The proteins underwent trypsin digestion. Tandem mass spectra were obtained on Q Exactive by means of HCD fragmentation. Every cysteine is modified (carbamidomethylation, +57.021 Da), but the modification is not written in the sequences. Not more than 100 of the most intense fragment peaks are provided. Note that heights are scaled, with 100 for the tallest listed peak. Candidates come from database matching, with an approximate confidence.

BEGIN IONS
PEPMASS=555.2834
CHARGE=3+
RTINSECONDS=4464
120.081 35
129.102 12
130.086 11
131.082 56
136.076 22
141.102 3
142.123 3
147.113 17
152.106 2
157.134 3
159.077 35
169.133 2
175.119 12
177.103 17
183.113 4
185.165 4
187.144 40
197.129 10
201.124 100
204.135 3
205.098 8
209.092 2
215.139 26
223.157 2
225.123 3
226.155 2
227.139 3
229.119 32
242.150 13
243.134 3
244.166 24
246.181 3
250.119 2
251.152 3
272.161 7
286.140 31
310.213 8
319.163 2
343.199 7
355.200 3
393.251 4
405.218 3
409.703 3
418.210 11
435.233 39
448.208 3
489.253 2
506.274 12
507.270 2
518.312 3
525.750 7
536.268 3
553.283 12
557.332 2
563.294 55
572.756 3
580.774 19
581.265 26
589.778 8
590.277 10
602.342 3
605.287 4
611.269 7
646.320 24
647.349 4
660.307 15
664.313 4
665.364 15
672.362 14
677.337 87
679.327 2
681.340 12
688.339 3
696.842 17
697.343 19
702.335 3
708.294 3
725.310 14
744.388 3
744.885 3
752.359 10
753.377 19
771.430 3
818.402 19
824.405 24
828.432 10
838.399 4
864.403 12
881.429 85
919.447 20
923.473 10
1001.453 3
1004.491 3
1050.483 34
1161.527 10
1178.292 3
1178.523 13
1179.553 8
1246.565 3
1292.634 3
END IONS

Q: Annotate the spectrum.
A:
- imm. F, 120.081
- y1-18, 129.102
- y1-17, 130.086
- a2, 131.082
- y1, 147.113
- b2, 159.077
- y3^2, 197.129
- a3, 244.166
- y2, 246.181
- b3, 272.161
- internal TIQ, 343.199
- b4-18, 355.200
- y3, 393.251
- y6^2, 409.703
- y8^2, 525.750
- y4, 553.283
- y9-18^2, 580.774
- y9-17^2, 581.265
- y9^2, 589.778
- y9^2 M+1, 590.277
- y10^2, 646.320
- y5-17, 664.313
- y5, 681.340
- y11^2, 696.842
- y11^2 M+1, 697.343
- y6, 818.402
- b8-18, 828.432
- y7, 919.447
- y8, 1050.483
- y9-17, 1161.527

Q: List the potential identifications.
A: SALTIQMTHQCFVK
Conf.: 99%
Also possible: none
Another precursor seems to contribute: DLGFNGAPYR (2+), giving y1 175.119, b2 229.119, b3 286.140, y3 435.233, y4 506.274, y5 563.294, y6 677.337, y7 824.405, y8 881.429